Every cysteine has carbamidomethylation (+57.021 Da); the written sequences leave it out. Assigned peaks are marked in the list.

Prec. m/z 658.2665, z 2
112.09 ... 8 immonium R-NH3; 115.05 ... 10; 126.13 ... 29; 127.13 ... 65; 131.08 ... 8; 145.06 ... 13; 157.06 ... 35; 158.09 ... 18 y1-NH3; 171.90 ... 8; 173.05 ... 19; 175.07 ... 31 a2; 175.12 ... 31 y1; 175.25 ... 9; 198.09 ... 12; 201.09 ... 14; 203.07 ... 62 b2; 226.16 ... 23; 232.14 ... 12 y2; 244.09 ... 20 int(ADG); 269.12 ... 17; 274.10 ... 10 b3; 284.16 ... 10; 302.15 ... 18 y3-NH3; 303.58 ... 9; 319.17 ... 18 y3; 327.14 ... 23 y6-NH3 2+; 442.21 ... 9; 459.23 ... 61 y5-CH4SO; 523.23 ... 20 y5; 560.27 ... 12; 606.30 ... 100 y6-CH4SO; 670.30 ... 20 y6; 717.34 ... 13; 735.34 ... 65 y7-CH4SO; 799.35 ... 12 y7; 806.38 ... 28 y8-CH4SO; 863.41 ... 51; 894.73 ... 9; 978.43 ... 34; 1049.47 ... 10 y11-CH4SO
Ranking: {"SDADGAEFGM(+15.99)SGR": "99%"}
Modified residues: oxidation on M10; Molecular formula: C51H78N16O23S; Share of listed intensity explained: 58%; Protein: SRPBCC domain-containing protein (KCV87_25035, A0AA45L3E4); Location: 95-107; Neutral mass: 1314.518 Da

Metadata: Origin (species): Actinosynnema pretiosum. The sample: strain: ATCC 31280; material: mycelium cell lysate; genotype: wild type; extract: photoaffinity probe pull-down, streptavidin enrichment; tmt mix: dead-YNE control probe (126) and QG-YNE AP-3 probe (127). The protease used was trypsin. Peptides were fragmented with HCD and the spectra were recorded on Orbitrap Fusion Lumos.